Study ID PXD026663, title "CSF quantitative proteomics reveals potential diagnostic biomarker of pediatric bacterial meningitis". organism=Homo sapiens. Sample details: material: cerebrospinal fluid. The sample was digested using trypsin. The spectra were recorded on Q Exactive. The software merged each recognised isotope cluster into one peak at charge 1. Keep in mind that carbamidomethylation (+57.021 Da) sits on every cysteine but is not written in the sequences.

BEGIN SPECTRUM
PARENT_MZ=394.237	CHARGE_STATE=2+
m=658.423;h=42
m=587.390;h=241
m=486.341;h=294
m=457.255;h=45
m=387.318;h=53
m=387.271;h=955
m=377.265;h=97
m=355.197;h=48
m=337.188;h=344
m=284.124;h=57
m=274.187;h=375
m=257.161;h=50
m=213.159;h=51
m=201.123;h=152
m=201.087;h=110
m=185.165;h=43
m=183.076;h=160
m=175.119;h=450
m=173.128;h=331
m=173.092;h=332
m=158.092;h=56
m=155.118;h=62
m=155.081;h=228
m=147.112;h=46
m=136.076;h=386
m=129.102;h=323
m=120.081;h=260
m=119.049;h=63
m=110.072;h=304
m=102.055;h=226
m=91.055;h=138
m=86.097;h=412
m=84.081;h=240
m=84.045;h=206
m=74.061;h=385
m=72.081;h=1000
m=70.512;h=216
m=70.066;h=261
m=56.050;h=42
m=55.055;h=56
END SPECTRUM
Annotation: 175.12 (y1 +R); 274.19 (y2 +V); 387.27 (y3 +L); 486.34 (y4 +V); 587.39 (y5 +T); 658.42 (y6 +A); 201.09 (b2 +EA); 158.09 (y1-NH3); 257.16 (y2-NH3); 183.08 (b2-H2O); 284.12 (b3-H2O); 102.06 (a1); 173.09 (a2); 173.13 (internal TV-CO); 185.17 (internal VL-CO); 201.12 (internal TV); 213.16 (internal VL); 72.08 (immonium V); 74.06 (immonium T); 84.05 (immonium E-H2O); 86.10 (immonium L/I)
Rank 1: EATVLVR - 99%
Modifications: none | Molecular formula: C34H62N10O11 | Calculated mass: 786.4600 Da | Bond coverage: 6 of 6 | Stretches of unproven order: none